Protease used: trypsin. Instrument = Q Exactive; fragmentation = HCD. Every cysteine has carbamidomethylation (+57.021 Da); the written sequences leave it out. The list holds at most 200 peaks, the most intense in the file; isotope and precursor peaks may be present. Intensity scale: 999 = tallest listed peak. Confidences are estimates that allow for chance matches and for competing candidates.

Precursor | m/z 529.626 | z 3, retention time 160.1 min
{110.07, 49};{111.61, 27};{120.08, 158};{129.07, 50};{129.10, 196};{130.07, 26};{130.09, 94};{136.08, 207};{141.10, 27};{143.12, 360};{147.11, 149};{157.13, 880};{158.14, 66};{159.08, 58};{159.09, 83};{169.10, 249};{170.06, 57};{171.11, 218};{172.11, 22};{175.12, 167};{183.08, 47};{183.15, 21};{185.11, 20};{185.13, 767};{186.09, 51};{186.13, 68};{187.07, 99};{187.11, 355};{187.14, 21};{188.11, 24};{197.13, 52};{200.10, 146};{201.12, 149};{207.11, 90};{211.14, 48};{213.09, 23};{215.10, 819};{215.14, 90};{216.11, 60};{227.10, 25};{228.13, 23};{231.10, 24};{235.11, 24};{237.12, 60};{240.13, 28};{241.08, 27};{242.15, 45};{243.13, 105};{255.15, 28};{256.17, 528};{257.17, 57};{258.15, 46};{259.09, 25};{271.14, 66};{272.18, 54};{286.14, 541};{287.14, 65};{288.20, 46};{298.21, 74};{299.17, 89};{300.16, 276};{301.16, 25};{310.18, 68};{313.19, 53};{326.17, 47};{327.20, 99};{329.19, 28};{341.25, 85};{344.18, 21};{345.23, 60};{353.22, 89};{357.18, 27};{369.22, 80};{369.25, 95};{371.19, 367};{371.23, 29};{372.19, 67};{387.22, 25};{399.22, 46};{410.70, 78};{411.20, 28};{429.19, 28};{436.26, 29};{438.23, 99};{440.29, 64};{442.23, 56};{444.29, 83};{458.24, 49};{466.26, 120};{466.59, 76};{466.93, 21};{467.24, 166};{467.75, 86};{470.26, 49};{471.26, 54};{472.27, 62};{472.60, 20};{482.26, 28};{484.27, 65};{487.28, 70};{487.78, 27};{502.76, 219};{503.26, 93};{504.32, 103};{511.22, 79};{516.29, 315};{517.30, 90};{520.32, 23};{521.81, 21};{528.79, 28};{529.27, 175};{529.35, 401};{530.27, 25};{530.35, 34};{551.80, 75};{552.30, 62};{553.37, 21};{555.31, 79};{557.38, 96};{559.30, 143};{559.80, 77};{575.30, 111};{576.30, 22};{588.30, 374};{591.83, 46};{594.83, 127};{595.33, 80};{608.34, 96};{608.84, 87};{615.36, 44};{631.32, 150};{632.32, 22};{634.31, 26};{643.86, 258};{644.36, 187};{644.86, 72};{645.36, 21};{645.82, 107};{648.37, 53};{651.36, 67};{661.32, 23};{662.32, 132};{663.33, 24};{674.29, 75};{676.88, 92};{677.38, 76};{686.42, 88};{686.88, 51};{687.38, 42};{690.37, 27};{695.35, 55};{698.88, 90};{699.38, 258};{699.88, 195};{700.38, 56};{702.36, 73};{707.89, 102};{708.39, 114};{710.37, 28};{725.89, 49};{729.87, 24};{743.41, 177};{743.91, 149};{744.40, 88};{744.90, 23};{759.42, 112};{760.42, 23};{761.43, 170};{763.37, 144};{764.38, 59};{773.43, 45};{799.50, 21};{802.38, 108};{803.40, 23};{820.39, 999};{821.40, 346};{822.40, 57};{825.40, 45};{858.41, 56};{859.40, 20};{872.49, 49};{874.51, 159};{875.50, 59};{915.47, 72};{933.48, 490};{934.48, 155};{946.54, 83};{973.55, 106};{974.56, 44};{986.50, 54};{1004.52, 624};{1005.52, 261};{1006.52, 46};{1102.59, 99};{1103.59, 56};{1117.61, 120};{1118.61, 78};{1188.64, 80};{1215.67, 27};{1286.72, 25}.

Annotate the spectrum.
imm(H) 110.07; y_1-H2O 129.10; y_1-NH3 130.09; imm(Y) 136.08; y_1 147.11; a_2 187.11; a_2 isotope 188.11; b_2 215.10; b_2 isotope 216.11; int(AIG) 242.15; int(ALA) 256.17; int(ALA) isotope 257.17; a_3 258.15; b_3 286.14; b_3 isotope 287.14; int(LAI) 298.21; int(DAL) 300.16; int(DAL) isotope 301.16; y_2 310.18; int(ALAI) 369.25; int(DALA) 371.19; a_4 371.23; int(DALA) isotope 372.19; b_4 399.22; y_8 2+ 410.70; y_8 2+ isotope 411.20; y_4 438.23; y_9-H2O 2+ 458.24; y_9 2+ 467.24; y_9 2+ isotope 467.75; b_5 470.26; y_10 2+ 502.76; y_10 2+ isotope 503.26; y_11 2+ 559.30; y_11 2+ isotope 559.80; y_5 575.30; y_5 isotope 576.30; y_12 2+ 594.83; y_12 2+ isotope 595.33; y_13 2+ 651.36; y_6 662.32; y_6 isotope 663.33; y_14 2+ 686.88; y_14 2+ isotope 687.38; y_7 763.37; y_7 isotope 764.38; y_8-H2O 802.38; y_8 820.39; y_8 isotope 821.40; y_8 2nd isotope 822.40; y_9-H2O 915.47; y_9 933.48; y_9 isotope 934.48; y_10-H2O 986.50; y_10 1004.52; y_10 isotope 1005.52; y_10 2nd isotope 1006.52; y_11 1117.61; y_11 isotope 1118.61; y_12 1188.64

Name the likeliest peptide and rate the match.
VDALAIAIGTSHGAYK (confidence 99%)